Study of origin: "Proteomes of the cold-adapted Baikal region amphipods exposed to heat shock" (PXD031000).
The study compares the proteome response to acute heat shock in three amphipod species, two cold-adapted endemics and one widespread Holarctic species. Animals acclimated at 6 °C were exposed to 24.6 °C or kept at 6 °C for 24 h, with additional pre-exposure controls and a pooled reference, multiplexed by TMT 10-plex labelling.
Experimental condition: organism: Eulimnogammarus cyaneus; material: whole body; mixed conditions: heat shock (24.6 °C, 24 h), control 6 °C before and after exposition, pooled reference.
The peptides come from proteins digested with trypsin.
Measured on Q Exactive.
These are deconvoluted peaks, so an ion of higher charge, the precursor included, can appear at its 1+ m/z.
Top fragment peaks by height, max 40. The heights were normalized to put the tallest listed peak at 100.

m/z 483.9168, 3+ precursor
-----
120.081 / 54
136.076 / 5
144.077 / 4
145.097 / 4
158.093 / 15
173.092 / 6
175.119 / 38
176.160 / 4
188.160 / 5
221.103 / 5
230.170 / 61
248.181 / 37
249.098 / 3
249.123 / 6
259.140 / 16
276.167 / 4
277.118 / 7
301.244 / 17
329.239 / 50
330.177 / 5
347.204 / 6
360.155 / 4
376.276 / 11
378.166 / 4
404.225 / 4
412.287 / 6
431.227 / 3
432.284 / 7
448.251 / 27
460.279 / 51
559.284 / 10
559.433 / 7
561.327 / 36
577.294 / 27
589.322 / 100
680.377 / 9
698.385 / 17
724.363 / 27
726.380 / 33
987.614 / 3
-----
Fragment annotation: 589.322 b3 | 230.170 cleaved tag | 120.081 imm F | 460.279 b2 | 329.239 b1 | 175.119 y1 | 561.327 a3 | 726.380 b4 | 577.294 y5 | 448.251 y4 | 724.363 y6 | 301.244 a1 | 698.385 a4 | 259.140 y2-NH3 | 158.093 y1-NH3 | 559.284 y5-H2O | 277.118 int(FE) | 432.284 a2 | 347.204 y3 | 249.123 int(FE-CO) | 173.092 int(TA) | 330.177 y3-NH3 | 145.097 int(TA-CO) | 276.167 y2 | 360.155 int(FET-H2O) | 378.166 int(FET) | 431.227 y4-NH3
Shortlist:
- [TMT6plex]-VMEHFETATR [firm]
Modified residues: a TMT 6/10/11-plex tag on the N-terminus
Elemental formula: C60[13C]4H101N16[15N]O19S
Calculated monoisotopic mass: 1448.7285 Da
Precursor mass error: +0.1 ppm
Measured neutral mass: 1448.729 Da
Order not shown by the fragments: none